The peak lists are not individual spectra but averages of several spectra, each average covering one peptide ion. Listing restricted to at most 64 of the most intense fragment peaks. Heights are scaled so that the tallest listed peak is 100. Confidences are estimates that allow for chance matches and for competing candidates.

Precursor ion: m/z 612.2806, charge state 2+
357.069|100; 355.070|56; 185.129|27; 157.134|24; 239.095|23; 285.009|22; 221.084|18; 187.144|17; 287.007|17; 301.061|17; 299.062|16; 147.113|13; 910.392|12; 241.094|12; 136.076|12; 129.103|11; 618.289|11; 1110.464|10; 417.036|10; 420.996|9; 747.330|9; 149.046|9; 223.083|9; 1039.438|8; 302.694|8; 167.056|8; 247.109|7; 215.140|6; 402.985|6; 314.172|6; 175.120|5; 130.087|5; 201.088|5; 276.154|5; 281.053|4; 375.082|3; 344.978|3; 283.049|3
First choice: IAEYENNNEK
Chance of being right: 0.99
PTMs: none
Molecular formula: C51H78N14O21
Share of listed intensity explained: 28%
Backbone bonds with an ion: 7 of 9
Assigned peaks:
129.103 y1-18
130.087 y1-17
136.076 Imm-Y
147.113 y1
157.134 a2
185.129 b2
276.154 y2
314.172 b3
618.289 y5
747.330 y6
910.392 y7
1039.438 y8
1110.464 y9

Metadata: The sample was taken from Escherichia coli. The peptide ions were fragmented by HCD.